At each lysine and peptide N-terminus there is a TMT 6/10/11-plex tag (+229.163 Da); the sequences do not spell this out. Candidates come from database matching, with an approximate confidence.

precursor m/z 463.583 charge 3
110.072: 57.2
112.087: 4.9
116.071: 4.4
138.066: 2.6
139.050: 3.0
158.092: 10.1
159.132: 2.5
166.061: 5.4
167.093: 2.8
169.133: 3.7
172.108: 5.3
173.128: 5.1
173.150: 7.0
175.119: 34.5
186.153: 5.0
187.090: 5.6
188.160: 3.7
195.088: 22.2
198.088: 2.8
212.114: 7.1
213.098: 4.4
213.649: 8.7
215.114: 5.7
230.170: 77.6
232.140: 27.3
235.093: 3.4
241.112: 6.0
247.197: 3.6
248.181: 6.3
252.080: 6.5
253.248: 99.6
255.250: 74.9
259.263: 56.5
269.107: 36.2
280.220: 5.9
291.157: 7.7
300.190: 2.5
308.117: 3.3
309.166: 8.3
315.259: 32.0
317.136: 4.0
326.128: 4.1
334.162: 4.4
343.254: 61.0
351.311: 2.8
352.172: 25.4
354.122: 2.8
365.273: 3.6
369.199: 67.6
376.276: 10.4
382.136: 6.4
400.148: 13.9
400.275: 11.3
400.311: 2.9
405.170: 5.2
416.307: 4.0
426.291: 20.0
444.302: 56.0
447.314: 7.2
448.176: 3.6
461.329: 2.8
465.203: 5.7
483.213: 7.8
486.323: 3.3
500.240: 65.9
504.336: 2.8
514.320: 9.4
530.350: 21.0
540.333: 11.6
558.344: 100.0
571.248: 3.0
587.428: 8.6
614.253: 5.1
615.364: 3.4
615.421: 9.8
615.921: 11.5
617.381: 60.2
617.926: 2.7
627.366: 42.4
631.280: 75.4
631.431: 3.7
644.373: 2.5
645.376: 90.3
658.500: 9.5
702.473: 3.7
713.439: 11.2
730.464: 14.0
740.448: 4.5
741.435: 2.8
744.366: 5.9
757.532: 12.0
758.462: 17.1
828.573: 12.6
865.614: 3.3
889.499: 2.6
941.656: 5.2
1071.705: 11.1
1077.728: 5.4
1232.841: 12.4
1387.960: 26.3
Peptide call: ITNSLMMHGR (prob. 50%); or LTNSLMMHGR (prob. 50%)
These differ only by I and L, which have the same mass.
Precursor neutral mass: 1387.727 Da
Annotation, taking the likeliest candidate:
immonium H: 110.072
immonium R-NH3: 112.087
y1-NH3: 158.092
int. HG-CO: 167.093
y1: 175.119
int. HG: 195.088
y2-NH3: 215.114
cleaved tag: 230.170
y2: 232.140
int. MH-CO: 241.112
int. MH: 269.107
a1: 315.259
int. MHG: 326.128
b1: 343.254
y3-NH3: 352.172
y3: 369.199
int. MMH: 400.148
a2: 416.307
b2-H2O: 426.291
b2: 444.302
y4-NH3: 483.213
y4: 500.240
a3: 530.350
b3-H2O: 540.333
b3: 558.344
y5-NH3: 614.253
a4: 617.381
b4-H2O: 627.366
y5: 631.280
b4: 645.376
a5: 730.464
b5-H2O: 740.448
b5-NH3: 741.435
y6: 744.366
b5: 758.462
b6: 889.499
Likely co-fragmented peptide: KVAALAK, 3+, precursor 463.33. Ions: y1 376.276, y2 447.314, y4 631.431, y5 702.473, b3 757.532, b4 828.573, b5 941.656

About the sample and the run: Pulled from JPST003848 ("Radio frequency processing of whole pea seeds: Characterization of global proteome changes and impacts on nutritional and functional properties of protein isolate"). The analysed material came from Lathyrus oleraceus subsp. oleraceus. Sample conditions: material: seed protein isolate. The enzyme used for digestion was trypsin. The measurements were made on Q Exactive.